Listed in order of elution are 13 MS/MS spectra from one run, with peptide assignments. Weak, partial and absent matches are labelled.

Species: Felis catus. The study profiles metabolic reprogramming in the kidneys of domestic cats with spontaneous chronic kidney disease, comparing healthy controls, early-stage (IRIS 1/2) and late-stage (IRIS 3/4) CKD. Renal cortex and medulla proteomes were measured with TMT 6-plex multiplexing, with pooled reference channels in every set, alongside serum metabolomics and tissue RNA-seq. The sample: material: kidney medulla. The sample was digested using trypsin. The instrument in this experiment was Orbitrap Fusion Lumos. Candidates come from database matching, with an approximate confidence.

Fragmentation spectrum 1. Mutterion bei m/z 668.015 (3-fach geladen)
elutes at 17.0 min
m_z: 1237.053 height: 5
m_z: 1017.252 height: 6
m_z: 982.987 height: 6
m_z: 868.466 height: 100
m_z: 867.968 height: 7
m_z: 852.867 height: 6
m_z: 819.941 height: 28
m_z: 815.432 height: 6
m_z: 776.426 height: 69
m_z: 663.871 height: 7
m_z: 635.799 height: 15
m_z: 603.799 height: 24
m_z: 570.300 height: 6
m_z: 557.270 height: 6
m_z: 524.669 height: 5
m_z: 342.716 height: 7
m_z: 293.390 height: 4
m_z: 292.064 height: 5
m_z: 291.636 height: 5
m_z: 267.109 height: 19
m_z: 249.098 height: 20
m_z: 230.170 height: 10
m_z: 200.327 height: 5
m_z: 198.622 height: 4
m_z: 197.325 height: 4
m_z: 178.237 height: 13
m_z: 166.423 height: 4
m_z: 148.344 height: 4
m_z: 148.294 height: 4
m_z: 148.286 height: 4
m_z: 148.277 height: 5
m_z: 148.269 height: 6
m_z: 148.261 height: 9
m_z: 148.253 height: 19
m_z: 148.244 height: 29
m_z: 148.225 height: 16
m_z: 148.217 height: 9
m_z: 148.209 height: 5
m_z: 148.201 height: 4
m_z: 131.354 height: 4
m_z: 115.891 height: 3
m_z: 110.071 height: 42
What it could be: {"[Acetyl]-SHPSPQTK[TMT6plex]PSNPSNPR": "highly likely"}
Bonds covered: 5 of 15; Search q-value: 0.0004
Annotated peaks: imm(H) 110.071, cleaved tag 230.170, b2-18 249.098, b2 267.109, y5 570.300, y10^2 663.871, y12^2 776.426, y13^2 819.941, y14^2 868.466

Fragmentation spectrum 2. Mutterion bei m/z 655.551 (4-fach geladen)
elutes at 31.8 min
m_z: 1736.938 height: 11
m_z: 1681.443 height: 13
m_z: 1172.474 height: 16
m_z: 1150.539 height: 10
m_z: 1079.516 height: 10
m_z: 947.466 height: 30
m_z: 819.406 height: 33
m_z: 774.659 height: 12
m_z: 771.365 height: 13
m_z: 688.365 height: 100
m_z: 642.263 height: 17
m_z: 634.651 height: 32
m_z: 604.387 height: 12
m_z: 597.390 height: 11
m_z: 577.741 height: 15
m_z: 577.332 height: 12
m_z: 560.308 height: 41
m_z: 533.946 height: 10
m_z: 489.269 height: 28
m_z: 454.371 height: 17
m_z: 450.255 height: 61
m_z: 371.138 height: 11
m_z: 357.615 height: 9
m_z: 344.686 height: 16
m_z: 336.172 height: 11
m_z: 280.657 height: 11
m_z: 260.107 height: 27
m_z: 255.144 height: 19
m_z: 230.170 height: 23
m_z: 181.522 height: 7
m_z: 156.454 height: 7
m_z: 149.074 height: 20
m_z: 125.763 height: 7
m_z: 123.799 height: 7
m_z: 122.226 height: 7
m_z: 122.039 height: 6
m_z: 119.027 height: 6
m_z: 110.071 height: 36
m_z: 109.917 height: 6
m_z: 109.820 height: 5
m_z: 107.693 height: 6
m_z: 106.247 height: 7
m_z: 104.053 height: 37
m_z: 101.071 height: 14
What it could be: {"[TMT6plex]-MQAQMQMQLQGGDGDGGAHGHHV": "highly likely"}
Bonds covered: 8 of 22; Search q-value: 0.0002
Annotated peaks: imm(Q) 101.071, imm(M) 104.053, imm(H) 110.071, cleaved tag 230.170, y2 255.144, internal-QM 260.107, b2 489.269, b3 560.308, y13-18^2 577.741, y14-17^2 642.263, b4 688.365, y8 771.365, b5 819.406, b6 947.466, y13 1172.474

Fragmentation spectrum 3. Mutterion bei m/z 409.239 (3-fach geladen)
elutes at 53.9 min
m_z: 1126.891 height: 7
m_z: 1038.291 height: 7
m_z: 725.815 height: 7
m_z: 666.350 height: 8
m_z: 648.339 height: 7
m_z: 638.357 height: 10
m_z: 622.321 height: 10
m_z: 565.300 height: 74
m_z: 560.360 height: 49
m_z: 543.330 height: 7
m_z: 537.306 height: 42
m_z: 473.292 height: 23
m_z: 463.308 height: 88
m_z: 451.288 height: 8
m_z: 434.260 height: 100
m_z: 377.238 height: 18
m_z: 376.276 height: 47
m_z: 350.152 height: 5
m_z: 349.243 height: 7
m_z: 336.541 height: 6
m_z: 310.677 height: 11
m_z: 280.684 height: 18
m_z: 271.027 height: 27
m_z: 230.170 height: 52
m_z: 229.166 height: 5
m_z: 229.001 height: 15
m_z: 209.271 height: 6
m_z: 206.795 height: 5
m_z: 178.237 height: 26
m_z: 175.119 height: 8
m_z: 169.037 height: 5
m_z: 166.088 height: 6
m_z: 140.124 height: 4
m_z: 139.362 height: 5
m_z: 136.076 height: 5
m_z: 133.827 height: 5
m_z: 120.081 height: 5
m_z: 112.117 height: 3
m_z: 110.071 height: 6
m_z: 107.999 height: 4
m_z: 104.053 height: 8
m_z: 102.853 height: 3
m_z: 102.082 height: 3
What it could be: {"[TMT6plex]-FGMTPSK[TMT6plex]": "almost certain"}
Bonds covered: 6 of 6; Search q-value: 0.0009
Annotated peaks: imm(M) 104.053, imm(F) 120.081, cleaved tag 230.170, y3^2 280.684, a1 349.243, y1 376.276, b1 377.238, b2 434.260, y2 463.308, a3 537.306, y3-17 543.330, y3 560.360, b3 565.300, a4 638.357, b4-18 648.339, b4 666.350

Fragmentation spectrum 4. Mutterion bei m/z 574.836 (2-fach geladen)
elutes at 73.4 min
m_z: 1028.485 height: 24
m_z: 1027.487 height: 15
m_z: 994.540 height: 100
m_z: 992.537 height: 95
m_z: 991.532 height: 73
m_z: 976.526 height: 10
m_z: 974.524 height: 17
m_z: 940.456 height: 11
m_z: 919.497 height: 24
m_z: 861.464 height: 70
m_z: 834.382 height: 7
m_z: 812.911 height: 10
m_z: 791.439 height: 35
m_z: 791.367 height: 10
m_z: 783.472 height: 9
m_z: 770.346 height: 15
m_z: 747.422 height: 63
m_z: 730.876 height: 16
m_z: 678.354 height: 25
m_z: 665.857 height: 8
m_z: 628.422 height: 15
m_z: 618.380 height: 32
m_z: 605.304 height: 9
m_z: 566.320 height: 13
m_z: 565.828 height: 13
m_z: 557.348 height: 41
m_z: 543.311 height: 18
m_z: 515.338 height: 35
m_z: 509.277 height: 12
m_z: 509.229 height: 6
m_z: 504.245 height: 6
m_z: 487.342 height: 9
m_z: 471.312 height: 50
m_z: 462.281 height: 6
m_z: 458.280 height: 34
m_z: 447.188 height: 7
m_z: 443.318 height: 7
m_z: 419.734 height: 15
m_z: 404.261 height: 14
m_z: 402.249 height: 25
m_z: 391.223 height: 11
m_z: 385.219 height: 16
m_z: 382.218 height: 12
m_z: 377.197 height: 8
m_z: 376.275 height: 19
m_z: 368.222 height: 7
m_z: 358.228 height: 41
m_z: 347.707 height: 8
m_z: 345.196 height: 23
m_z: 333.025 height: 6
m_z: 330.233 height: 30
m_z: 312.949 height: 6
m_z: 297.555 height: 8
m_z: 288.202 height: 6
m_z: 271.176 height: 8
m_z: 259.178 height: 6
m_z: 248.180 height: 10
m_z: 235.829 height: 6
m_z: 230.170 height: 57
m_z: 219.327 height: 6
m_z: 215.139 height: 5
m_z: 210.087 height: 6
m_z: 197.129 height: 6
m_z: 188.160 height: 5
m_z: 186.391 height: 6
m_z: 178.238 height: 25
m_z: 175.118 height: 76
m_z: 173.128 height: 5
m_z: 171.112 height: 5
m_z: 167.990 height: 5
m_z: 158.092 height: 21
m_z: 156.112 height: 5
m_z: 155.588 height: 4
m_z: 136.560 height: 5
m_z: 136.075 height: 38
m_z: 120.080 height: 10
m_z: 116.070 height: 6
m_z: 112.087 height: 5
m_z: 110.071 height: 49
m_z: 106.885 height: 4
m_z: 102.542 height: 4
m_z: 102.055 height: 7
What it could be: {"[TMT6plex]-QLFENLR": "almost certain"}
Bonds covered: 6 of 6; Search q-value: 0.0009
Annotated peaks: imm(E) 102.055, imm(R-17) 112.087, imm(F) 120.080, y1-17 158.092, y1 175.118, cleaved tag 230.170, y2-17 271.176, y2 288.202, a1 330.233, b1 358.228, y3-17 385.219, y3 402.249, a2 443.318, b2 471.312, internal-LFEN 504.245, precursor-18^2 565.828, precursor-17^2 566.320, b3 618.380, y5 678.354, b4 747.422, y6 791.439, b5 861.464

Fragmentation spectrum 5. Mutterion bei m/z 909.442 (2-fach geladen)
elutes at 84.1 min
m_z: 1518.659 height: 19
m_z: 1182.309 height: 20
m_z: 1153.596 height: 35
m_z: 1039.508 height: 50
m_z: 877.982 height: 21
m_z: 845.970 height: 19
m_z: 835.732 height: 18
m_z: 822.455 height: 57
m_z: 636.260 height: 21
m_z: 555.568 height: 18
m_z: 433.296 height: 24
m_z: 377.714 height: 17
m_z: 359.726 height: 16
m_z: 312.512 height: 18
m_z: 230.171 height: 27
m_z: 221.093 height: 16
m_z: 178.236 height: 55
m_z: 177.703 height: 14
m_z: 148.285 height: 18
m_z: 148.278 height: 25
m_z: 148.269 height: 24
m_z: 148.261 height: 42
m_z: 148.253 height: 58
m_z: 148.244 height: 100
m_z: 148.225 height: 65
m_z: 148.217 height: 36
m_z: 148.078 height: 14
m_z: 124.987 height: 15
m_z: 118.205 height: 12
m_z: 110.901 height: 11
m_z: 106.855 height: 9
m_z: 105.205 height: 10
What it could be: {"[TMT6plex]-C[Carbamidomethyl]QFGGM[Oxidation]LNGSLEIF": "about even"}
Annotated peaks: cleaved tag 230.171, b7 1039.508

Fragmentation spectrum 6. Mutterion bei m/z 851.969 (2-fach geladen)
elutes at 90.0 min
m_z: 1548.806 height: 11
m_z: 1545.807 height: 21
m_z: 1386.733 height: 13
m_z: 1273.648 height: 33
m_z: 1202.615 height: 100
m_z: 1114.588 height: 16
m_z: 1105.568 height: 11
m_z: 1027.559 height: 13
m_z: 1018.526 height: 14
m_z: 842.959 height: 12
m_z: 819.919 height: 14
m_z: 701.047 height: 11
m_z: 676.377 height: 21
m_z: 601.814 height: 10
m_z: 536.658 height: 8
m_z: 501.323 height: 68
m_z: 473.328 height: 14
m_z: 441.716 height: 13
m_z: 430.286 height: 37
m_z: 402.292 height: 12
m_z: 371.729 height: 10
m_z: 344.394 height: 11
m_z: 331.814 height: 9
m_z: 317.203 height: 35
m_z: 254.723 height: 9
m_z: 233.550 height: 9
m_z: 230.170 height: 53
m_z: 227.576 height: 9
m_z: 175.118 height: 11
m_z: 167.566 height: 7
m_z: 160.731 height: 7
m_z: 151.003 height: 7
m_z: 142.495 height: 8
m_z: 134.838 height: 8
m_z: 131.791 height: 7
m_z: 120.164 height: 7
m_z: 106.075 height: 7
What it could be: {"[TMT6plex]-SLAPSGGVESPAVFR": "almost certain"}
Bonds covered: 8 of 14; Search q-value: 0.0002
Annotated peaks: y1 175.118, cleaved tag 230.170, b1 317.203, a2 402.292, b2 430.286, a3 473.328, b3 501.323, y12^2 601.814, y6 676.377, precursor-18^2 842.959, y10 1018.526, b9 1027.559, y11 1105.568, b10 1114.588, y12 1202.615, y13 1273.648, y14 1386.733

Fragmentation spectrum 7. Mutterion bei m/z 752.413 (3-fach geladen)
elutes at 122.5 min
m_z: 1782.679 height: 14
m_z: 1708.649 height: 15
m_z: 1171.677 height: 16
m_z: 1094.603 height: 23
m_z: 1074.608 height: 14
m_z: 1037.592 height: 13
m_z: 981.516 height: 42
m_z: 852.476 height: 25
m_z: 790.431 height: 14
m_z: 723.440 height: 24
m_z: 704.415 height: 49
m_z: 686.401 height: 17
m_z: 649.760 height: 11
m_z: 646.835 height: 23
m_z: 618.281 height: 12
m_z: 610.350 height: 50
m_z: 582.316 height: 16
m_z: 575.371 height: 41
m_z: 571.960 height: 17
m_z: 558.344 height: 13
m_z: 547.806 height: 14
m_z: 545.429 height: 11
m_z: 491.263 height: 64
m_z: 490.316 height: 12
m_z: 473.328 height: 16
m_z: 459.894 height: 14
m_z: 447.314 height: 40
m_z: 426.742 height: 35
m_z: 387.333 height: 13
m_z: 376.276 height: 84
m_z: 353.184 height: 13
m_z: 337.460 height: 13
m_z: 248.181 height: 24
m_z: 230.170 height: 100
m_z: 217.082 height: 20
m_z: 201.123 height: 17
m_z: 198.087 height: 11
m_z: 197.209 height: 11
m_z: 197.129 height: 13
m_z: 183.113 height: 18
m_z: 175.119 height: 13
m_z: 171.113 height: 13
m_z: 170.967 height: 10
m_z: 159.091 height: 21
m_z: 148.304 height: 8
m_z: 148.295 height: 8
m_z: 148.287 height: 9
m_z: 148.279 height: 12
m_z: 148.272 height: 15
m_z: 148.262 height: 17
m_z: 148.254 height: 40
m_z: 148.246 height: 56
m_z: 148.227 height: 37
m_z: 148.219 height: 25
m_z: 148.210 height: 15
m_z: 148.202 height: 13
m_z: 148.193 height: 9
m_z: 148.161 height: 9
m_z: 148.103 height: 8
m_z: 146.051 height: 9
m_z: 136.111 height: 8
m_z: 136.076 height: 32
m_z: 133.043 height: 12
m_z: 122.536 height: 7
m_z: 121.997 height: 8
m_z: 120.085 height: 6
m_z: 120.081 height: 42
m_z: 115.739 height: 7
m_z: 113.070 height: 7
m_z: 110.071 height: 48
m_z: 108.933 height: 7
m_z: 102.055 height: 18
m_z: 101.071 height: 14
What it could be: {"[TMT6plex]-HATALEELSEQLEQAK[TMT6plex]": "almost certain"}
Bonds covered: 10 of 15; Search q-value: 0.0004
Annotated peaks: imm(Q) 101.071, imm(E) 102.055, imm(H) 110.071, cleaved tag 230.170, y1 376.276, b6^2 426.742, y2 447.314, b7^2 491.263, b8^2 547.806, y3-17 558.344, y3 575.371, b9-18^2 582.316, b4 610.350, b10-18^2 646.835, y4-18 686.401, y4 704.415, b5 723.440, b6 852.476, b7 981.516, y7 1074.608, b8 1094.603

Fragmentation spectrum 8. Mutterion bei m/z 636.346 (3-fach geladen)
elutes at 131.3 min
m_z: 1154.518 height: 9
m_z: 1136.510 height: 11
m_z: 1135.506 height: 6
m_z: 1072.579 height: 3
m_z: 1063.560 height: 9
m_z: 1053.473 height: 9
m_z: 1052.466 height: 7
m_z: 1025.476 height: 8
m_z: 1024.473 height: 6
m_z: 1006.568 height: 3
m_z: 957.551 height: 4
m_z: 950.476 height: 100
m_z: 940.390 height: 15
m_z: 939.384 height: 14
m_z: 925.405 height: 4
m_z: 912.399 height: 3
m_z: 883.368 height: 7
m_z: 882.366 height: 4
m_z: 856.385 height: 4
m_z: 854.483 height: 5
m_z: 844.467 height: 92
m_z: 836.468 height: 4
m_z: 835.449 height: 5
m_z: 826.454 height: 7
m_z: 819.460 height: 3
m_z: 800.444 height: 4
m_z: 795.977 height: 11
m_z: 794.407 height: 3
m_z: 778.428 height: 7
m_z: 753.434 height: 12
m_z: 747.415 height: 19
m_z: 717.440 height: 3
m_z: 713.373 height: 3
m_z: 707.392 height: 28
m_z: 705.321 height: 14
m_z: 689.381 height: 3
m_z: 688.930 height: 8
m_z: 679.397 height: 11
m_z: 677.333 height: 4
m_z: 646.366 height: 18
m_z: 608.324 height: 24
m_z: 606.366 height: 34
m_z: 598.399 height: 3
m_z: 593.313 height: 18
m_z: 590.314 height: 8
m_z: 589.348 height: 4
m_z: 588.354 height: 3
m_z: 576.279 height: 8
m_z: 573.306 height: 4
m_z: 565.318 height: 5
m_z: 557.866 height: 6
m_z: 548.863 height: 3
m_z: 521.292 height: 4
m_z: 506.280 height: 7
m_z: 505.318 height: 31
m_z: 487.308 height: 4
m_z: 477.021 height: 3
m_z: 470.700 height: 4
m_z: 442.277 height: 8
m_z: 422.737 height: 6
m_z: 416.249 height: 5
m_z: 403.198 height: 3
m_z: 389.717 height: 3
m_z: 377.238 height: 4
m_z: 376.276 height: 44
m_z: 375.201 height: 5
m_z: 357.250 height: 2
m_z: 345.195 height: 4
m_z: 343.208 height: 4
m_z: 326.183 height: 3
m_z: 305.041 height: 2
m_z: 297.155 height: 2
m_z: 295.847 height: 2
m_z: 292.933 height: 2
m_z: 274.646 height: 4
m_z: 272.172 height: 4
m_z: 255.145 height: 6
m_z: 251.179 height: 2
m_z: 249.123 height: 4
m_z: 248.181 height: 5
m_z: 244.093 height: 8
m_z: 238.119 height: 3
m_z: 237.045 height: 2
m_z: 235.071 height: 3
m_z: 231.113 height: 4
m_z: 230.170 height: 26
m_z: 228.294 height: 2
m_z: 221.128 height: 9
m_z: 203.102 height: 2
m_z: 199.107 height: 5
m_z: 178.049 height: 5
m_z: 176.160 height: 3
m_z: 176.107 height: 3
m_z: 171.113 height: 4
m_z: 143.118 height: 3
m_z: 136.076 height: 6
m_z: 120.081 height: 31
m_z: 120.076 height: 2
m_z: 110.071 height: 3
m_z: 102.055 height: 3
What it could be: {"[TMT6plex]-FGSSVAGDIPTGFVAPR": "almost certain"}
Bonds covered: 14 of 16; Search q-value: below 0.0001
Annotated peaks: imm(F) 120.081, internal-VA-28 143.118, internal-VA 171.113, internal-PT 199.107, cleaved tag 230.170, internal-AGD 244.093, y2-17 255.145, y2 272.172, y3-17 326.183, y3 343.208, internal-GFVA 375.201, b1 377.238, internal-PTGF 403.198, b2-18 416.249, y8^2 422.737, y4 442.277, b3 521.292, internal-PTGFVA 573.306, y5 589.348, b4-18 590.314, b4 608.324, y6 646.366, a5 679.397, b5-18 689.381, b5 707.392, y7 747.415, b6 778.428, y8-18 826.454, b7 835.449, y8 844.467, b8 950.476, y9 957.551, b9 1063.560, y10 1072.579

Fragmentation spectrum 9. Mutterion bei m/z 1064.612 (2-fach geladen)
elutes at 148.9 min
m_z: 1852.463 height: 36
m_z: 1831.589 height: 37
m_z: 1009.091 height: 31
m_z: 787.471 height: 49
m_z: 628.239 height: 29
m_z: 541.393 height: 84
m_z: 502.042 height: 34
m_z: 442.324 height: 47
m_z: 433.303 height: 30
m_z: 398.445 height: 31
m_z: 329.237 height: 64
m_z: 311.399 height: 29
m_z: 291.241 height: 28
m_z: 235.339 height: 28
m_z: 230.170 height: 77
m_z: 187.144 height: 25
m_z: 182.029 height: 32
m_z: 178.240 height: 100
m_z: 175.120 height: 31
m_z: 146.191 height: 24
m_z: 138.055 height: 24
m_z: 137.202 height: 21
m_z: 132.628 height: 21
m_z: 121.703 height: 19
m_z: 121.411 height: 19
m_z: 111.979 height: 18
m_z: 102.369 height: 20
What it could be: {"[TMT6plex]-VLVIGLGNSGSDIAVELSR": "highly likely"}
Bonds covered: 5 of 18; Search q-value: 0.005
Annotated peaks: y1 175.120, cleaved tag 230.170, b1 329.237, b2 442.324, b3 541.393, y7 787.471

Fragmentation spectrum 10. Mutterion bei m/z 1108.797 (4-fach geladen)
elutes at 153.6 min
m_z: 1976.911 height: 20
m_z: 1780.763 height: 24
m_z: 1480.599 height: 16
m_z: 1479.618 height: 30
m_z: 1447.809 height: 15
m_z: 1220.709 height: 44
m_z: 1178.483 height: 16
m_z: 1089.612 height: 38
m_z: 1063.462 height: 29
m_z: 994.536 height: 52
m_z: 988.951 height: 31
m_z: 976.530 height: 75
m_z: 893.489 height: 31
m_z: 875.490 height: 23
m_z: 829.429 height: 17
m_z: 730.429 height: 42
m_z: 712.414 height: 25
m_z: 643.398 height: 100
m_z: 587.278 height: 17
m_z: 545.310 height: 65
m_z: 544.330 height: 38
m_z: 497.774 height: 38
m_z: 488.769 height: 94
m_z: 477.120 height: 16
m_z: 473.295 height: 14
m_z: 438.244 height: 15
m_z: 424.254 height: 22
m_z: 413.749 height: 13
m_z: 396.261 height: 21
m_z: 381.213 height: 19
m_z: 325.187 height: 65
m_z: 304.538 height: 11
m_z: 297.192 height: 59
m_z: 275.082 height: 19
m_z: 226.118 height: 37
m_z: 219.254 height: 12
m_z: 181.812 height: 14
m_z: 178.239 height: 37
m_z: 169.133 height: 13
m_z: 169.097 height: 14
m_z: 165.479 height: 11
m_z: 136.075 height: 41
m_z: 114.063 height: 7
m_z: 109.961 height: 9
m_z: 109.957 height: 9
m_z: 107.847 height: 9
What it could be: {"[TMT6plex]-ATAAVSYTLLYNC[Carbamidomethyl]LDFPAGVVPVTTVTAEDEAQMEHYR": "highly likely"}
Bonds covered: 12 of 37; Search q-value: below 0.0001
Annotated peaks: imm(Y) 136.075, internal-PA 169.097, internal-PAG 226.118, internal-NC[Carbamidomethyl] 275.082, internal-PAGV 325.187, internal-PAGVV 424.254, b3 473.295, b4 544.330, b5 643.398, b6-18 712.414, b6 730.429, b7-18 875.490, b7 893.489, b8-18 976.530, y17^2 988.951, b8 994.536, y8 1063.462, b9-18 1089.612, y9 1178.483, b10 1220.709, y12 1479.618, y15 1780.763, y17 1976.911

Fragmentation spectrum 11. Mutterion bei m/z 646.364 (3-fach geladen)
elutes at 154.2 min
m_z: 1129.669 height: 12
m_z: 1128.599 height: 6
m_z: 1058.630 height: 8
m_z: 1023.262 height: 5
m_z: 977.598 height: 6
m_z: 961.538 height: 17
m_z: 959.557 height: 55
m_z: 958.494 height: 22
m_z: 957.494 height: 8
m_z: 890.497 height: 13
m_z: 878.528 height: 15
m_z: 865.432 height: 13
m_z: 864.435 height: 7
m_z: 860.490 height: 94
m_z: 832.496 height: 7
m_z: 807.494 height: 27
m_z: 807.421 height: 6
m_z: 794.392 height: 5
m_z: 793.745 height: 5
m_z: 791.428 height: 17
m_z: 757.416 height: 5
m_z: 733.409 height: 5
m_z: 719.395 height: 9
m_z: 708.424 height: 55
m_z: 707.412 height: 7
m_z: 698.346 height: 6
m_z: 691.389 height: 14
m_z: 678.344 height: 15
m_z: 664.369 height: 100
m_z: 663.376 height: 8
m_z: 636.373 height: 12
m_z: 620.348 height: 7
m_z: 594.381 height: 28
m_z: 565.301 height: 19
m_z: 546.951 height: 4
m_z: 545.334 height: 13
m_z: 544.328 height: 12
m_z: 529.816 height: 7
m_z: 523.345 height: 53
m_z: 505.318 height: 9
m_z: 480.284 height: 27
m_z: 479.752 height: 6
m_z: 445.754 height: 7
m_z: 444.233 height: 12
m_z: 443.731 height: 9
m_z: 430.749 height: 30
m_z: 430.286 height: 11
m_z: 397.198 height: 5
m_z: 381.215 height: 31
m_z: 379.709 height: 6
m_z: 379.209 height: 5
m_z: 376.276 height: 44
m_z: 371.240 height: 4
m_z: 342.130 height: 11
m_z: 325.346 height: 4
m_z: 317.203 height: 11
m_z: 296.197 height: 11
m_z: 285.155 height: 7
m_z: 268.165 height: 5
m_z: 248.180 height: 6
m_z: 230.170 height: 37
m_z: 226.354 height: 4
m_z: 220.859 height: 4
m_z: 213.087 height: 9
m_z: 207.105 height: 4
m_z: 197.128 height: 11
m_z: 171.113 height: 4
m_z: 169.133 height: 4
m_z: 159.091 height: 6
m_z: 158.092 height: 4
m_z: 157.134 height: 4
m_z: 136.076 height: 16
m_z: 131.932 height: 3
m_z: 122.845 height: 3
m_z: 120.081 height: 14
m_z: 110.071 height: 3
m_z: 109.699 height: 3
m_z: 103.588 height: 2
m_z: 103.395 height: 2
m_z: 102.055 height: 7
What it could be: {"[TMT6plex]-FWDIVAITAADEK[TMT6plex]": "highly likely"}
Bonds covered: 8 of 12; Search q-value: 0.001
Annotated peaks: imm(E) 102.055, imm(F) 120.081, imm(W) 159.091, cleaved tag 230.170, y1 376.276, y2 505.318, y3 620.348, b3 678.344, y4 691.389, b4 791.428, b5 890.497, b6 961.538

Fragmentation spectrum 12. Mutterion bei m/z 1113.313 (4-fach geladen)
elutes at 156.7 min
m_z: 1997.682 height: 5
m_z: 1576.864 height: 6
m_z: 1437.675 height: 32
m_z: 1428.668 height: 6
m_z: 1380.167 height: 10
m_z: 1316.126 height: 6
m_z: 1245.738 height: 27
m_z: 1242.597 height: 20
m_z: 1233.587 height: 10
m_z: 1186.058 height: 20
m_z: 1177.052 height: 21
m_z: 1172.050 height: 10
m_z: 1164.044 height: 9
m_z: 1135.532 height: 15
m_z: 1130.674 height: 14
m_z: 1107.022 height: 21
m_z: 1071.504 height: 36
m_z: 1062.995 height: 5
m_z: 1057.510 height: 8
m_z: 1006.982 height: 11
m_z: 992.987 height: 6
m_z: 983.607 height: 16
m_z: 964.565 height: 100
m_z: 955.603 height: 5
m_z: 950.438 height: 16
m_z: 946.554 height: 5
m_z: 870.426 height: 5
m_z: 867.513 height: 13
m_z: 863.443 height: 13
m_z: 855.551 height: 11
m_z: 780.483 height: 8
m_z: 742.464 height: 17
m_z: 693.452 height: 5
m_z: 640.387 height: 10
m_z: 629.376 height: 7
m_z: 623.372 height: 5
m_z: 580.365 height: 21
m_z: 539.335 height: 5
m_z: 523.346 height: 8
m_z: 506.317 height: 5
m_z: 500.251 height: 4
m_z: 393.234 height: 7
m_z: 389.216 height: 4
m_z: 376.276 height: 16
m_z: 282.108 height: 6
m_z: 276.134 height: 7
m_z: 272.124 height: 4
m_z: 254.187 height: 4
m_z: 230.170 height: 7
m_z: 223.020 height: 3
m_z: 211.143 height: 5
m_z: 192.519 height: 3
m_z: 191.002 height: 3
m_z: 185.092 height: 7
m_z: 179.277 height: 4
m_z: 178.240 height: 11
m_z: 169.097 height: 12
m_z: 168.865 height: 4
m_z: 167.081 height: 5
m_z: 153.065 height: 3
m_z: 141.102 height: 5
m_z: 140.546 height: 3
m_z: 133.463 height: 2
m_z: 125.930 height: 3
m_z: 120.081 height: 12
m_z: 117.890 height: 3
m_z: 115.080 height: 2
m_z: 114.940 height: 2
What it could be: {"[TMT6plex]-YLNQDYEALRDEC[Carbamidomethyl]LEAGTLFQDPSFPAIPSSLGFK[TMT6plex]": "almost certain"}
Bonds covered: 22 of 34; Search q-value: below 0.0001
Annotated peaks: imm(F) 120.081, internal-PA-28 141.102, internal-PS-18 167.081, internal-PA 169.097, internal-PS 185.092, internal-IP 211.143, cleaved tag 230.170, internal-PSS 272.124, internal-FQ 276.134, y1 376.276, internal-LFQ 389.216, b1 393.234, internal-PSFPA 500.251, b2 506.317, y2 523.346, y3 580.365, y10^2 623.372, y4 693.452, y5 780.483, b5 863.443, y6 867.513, b12^2 870.426, y7-18 946.554, b13^2 950.438, y7 964.565, b14^2 1006.982, b15-17^2 1062.995, b15^2 1071.504, b16^2 1107.022, y9-18 1130.674, b17^2 1135.532, b18-18^2 1177.052, b18^2 1186.058, b19-18^2 1233.587, b19^2 1242.597, y10 1245.738, b20^2 1316.126, b21^2 1380.167, b22-18^2 1428.668, b22^2 1437.675

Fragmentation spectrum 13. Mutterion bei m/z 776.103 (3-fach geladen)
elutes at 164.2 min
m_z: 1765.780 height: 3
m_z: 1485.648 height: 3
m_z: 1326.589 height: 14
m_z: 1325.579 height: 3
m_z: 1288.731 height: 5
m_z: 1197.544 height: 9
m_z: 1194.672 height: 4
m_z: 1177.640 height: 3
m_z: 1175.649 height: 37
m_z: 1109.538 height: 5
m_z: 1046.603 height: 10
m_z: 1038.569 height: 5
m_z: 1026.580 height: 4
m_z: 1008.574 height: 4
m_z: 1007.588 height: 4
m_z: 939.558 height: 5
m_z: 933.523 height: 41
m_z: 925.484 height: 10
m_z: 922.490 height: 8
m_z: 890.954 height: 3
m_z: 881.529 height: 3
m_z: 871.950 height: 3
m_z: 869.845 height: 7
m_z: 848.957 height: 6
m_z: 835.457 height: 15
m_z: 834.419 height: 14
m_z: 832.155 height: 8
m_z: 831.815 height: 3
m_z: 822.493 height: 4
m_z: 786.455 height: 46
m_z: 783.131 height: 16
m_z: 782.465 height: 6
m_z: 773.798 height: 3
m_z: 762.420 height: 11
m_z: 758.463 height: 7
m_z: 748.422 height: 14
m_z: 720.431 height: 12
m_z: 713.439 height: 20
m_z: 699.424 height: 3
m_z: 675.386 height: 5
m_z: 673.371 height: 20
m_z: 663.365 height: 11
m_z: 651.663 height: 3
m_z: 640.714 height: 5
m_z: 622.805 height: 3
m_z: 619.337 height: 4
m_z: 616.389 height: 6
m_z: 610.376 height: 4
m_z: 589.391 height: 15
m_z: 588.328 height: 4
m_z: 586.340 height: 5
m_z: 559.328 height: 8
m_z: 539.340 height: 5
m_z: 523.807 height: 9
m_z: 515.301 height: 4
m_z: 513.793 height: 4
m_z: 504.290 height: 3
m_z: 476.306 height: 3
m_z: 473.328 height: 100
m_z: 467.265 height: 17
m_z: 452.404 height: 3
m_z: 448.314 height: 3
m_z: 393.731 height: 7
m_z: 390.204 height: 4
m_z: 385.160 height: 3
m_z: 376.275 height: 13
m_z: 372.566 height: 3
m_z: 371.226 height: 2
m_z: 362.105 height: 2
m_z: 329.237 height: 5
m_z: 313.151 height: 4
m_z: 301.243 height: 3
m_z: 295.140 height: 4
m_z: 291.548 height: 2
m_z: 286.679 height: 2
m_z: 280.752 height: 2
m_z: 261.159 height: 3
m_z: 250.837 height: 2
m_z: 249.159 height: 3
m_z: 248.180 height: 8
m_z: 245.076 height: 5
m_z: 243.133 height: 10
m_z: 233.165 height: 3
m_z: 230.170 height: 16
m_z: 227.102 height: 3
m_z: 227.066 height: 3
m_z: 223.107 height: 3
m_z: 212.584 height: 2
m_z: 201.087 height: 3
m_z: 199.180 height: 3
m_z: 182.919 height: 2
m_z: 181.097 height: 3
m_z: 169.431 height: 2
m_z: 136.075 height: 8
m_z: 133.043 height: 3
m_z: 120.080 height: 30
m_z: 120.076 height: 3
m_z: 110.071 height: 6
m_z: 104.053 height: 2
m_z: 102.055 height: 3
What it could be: {"[TMT6plex]-LTDNIFLEILYSSDPK[TMT6plex]": "almost certain"}
Bonds covered: 12 of 15; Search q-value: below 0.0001
Annotated peaks: imm(E) 102.055, imm(F) 120.080, imm(Y) 136.075, cleaved tag 230.170, internal-IF-28 233.165, internal-LE 243.133, internal-IF 261.159, y1 376.275, internal-FLE 390.204, y2 473.328, b3 559.328, b4 673.371, y4 675.386, a5 758.463, y5 762.420, b5 786.455, y6 925.484, b6 933.523, y7 1038.569, b7 1046.603, b8 1175.649, b9 1288.731